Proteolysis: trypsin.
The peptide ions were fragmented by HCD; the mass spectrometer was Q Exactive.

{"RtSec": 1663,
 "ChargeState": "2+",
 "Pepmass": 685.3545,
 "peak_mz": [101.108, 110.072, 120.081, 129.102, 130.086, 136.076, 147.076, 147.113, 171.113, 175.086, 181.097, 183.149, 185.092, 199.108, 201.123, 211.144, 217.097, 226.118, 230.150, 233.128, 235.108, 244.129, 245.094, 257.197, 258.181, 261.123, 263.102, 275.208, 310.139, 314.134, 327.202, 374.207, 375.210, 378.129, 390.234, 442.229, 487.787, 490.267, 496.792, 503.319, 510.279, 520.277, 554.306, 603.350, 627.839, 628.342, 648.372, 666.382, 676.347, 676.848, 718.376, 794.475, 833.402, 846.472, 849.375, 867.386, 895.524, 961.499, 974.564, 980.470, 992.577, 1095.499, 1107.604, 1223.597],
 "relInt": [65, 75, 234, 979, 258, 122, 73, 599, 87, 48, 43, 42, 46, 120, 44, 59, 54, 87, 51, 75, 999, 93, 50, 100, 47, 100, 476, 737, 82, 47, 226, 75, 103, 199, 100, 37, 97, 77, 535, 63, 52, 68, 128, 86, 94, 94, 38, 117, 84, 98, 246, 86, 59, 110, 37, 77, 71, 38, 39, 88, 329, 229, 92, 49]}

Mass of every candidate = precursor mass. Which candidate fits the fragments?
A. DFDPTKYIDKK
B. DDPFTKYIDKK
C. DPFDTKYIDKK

The answer is A. Matches among the b and y ions: 18 for A, 12 for B and 12 for C.

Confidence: near certain, 99%
Peaks accounted for:
  147.113 y1
  275.208 y2
  390.234 y3
  503.319 y4
  666.382 y5
  794.475 y6
  895.524 y7
  992.577 y8
  496.792 y8++
  1107.604 y9
  554.306 y9++
  627.839 y10++
  263.102 b2
  378.129 b3
  867.386 b7
  980.470 b8
  1095.499 b9
  1223.597 b10
  129.102 y1-H2O
  130.086 y1-NH3
  257.197 y2-H2O
  258.181 y2-NH3
  648.372 y5-H2O
  974.564 y8-H2O
  487.787 y8-H2O++
  245.094 b2-H2O
  849.375 b7-H2O
  235.108 a2
  676.347 precursor-H2O++
  171.113 PT-CO internal
  181.097 PT-H2O internal
  199.108 PT internal
  230.150 TK internal
  244.129 DK internal
  314.134 DPT internal
  327.202 PTK internal
  442.229 DPTK internal
  490.267 PTKY internal
  520.277 KYID internal
  603.350 PTKYI internal
  718.376 PTKYID internal
  101.108 Imm-K
  120.081 Imm-F
  136.076 Imm-Y
  628.342 y10++ 13C
  676.848 precursor-H2O++ 13C